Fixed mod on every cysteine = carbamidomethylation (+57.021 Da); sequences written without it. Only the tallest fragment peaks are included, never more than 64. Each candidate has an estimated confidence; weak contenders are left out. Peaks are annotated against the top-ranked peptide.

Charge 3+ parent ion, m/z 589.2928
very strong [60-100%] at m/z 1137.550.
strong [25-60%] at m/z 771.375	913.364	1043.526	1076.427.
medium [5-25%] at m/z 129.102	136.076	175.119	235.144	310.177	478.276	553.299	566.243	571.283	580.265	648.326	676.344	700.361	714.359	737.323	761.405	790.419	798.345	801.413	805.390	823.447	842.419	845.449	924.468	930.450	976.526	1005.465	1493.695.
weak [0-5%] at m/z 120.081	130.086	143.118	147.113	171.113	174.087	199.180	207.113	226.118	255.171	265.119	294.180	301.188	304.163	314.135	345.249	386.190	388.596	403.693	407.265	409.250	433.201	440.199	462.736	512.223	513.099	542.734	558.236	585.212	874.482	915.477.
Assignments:
  147.113 y(1) +K
  310.177 y(2) +Y
  409.250 y(3) +V
  553.299 y(5) +GS
  700.361 y(6) +F
  801.413 y(7) +T
  930.450 y(8) +E
  1043.526 y(9) +L
  129.102 y(1)-H2O
  130.086 y(1)-NH3
  478.276 y(4)-H2O
  174.087 a(2)
  120.081 imm F
  136.076 imm Y
Candidate sequences:
#1 NSTEYKLETFGSVYK - confident
Mods: none; Chemical formula: C80H120N18O27; Calculated mass: 1764.8570 Da; Mass error: -0.3 ppm; Intensity explained: 23%; Bond coverage: 8 of 14; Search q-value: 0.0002; Neutral mass: 1764.857 Da; Order taken from the database: N1-K6, G11-S12

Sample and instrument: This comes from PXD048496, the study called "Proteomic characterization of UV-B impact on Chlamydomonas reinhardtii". Sample source (organism): Chlamydomonas reinhardtii. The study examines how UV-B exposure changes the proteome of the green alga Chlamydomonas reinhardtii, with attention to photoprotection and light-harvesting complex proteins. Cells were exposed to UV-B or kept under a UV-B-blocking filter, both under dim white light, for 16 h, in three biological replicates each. Conditions of this sample: material: cells, membrane-enriched pellet; treatment: UV-B; time: 16 h; medium: High Salt Medium. The proteins were cleaved with trypsin. Source instrument: Q Exactive HF.